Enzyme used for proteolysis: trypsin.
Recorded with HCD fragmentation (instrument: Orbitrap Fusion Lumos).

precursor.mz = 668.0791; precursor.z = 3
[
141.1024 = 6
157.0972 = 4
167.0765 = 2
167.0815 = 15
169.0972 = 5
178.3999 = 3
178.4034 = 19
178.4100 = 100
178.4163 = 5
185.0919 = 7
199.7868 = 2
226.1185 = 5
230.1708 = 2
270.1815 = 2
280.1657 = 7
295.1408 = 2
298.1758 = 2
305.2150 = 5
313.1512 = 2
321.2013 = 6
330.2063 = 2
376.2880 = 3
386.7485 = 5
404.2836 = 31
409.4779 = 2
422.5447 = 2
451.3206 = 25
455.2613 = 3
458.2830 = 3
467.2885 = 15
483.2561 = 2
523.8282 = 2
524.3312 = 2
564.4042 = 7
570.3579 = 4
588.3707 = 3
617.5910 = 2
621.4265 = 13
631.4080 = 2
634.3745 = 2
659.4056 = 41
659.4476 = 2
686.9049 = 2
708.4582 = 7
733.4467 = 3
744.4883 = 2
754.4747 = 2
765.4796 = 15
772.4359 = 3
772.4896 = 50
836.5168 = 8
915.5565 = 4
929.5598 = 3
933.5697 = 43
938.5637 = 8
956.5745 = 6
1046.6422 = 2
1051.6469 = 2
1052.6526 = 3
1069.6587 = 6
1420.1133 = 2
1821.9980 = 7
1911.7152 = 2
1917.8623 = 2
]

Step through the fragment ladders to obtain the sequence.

Neutral mass 2001.215 Da (precursor m/z 668.0791, 3+).

Starting from water plus a proton (19.018), the y series reads from the C-terminus:
y1 451.3206: +432.3028 = K(+304.21)
y2 564.4042: +113.0836 = L/I
y3 621.4265: +57.0223 = G
y4 708.4582: +87.0317 = S
y5 765.4796: +57.0214 = G
y6 836.5168: +71.0372 = A
y7 933.5697: +97.0529 = P
The whole peptide (MH+) lies 1068.65 above the last y ion, matching a gap, not read here

b ladder from the N-terminus, baseline proton = 1.007:
b1 404.2836: +403.2763 = V with the terminal +304.21
b3 588.3707: +184.0871 = possibly P + S (order not shown)
b4 659.4056: +71.0349 = A
b5 772.4896: +113.0840 = L/I
b7 956.5745: +184.0849 = possibly P + S (order not shown)
b8 1069.6587: +113.0842 = L/I

Putting the steps together: [TMTpro]-V[gap 184.0871]AL[gap 184.0849]LPAGSGLK[TMTpro]. This is not a full sequence. Mass does not tell L from I, so L stands for either.

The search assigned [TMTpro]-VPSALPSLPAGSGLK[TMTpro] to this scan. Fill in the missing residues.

184.0871 Da is PS, whose residues add up to 184.085.
184.0849 Da is PS, whose residues add up to 184.085.
Total: 2001.212 Da calculated, 2001.215 Da from the precursor.

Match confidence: 0.99
Peak labels:
* 141.10 = int(PA-CO)
* 157.10 = int(PS-CO)
* 167.08 = int(PS-H2O)
* 169.10 = int(PA)
* 185.09 = int(PS)
* 226.12 = int(PAG)
* 280.17 = int(LPS-H2O)
* 298.18 = int(LPS)
* 305.22 = intact tag
* 313.15 = int(PAGS)
* 376.29 = a1
* 404.28 = b1
* 451.32 = y1
* 458.28 = y7-H2O++
* 467.29 = y7++
* 483.26 = int(PAGSGL)
* 523.83 = y8++
* 524.33 = y8++ M+1
* 564.40 = y2
* 570.36 = b3-H2O
* 588.37 = b3
* 621.43 = y3
* 631.41 = a4
* 659.41 = b4
* 708.46 = y4
* 754.47 = b5-H2O
* 765.48 = y5
* 772.49 = b5
* 836.52 = y6
* 915.56 = y7-H2O
* 933.57 = y7
* 938.56 = b7-H2O
* 956.57 = b7
* 1051.65 = b8-H2O
* 1069.66 = b8